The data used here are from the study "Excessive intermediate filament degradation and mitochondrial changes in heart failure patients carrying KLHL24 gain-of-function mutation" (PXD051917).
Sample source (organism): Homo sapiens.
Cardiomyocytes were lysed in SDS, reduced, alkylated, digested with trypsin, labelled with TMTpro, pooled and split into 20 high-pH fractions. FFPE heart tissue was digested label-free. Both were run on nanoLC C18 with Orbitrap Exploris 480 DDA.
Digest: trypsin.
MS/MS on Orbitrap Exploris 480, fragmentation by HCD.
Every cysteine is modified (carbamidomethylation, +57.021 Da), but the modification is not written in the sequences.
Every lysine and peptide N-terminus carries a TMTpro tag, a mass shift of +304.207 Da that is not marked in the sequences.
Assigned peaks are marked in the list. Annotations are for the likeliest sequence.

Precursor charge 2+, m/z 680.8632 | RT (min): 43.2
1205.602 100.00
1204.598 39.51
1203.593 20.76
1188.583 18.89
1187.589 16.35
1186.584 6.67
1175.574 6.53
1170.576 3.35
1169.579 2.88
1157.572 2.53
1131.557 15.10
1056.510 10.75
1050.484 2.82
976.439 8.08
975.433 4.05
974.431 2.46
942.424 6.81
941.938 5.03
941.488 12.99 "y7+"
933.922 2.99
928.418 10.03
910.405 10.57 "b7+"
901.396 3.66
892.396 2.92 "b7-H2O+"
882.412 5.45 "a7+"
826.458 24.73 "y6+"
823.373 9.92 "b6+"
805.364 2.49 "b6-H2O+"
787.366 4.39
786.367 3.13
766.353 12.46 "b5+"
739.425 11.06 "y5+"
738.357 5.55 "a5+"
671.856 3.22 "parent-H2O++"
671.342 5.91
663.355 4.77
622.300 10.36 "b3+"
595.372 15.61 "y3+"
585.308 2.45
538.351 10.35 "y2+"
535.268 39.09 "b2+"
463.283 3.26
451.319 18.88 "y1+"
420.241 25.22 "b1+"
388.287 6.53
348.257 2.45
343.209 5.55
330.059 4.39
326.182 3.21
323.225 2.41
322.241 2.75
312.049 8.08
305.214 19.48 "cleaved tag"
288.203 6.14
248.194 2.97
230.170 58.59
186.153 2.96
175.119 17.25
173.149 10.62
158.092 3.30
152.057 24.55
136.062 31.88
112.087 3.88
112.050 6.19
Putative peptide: DDSGSGSK, probability 99%
Mods: only the fixed ones
Elemental formula: C43[13C]14H95N11[15N]4O22
Share of listed intensity explained: 32%
Bond coverage: 6 of 7
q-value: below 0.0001
Protein: Microtubule-actin cross-linking factor 1, isoforms 6/7 (MACF1, O94854)
Protein positions: 2531-2538
Observed mass: 1359.712 Da
Order not fixed by the main ion series: G4-S5